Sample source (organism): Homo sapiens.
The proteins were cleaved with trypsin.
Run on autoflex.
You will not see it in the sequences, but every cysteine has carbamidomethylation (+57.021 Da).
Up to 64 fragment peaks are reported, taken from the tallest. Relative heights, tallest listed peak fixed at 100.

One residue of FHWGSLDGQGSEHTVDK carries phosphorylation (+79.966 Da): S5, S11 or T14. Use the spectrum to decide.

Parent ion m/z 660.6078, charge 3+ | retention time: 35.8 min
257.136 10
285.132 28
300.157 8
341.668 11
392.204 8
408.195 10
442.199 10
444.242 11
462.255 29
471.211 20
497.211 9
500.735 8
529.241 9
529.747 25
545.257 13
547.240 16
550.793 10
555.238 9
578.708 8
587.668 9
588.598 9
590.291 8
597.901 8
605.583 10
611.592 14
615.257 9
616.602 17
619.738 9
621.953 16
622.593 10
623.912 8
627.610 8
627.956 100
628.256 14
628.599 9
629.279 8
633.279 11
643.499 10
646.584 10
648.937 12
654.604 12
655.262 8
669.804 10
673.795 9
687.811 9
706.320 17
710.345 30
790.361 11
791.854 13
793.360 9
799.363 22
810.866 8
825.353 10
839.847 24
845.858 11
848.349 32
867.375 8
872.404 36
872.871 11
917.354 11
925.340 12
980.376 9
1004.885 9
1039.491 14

FHWGS[Phospho]LDGQGSEHTVDK, modified at S5. The observation of y7^2+ at 408.195, y10^2+ at 529.241 and y8 at 872.404 is consistent with S5 and inconsistent with S11. There is a fit between y7^2+ at 408.195, y4 at 462.255 and y8 at 872.404 and S5, and none between y7^2+ at 408.195, y4 at 462.255 and y8 at 872.404 and T14.

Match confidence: almost certain
Assigned peaks: precursor-H3PO4^3+ (627.956); y8 (872.404); y15^2+ (848.349); b6-H3PO4 (710.345); y4 (462.255); b2 (285.132); y15-H3PO4^2+ (799.363); b3 (471.211); y14-H3PO4^2+ (706.320); precursor-H2O^3+ (654.604); b16^2+ (917.354); y4-H2O (444.242); y7^2+ (408.195); b7-H3PO4 (825.353); a2 (257.136); y10^2+ (529.241); b15-H3PO4^2+ (810.866); y9^2+ (500.735); y5^2+ (300.157)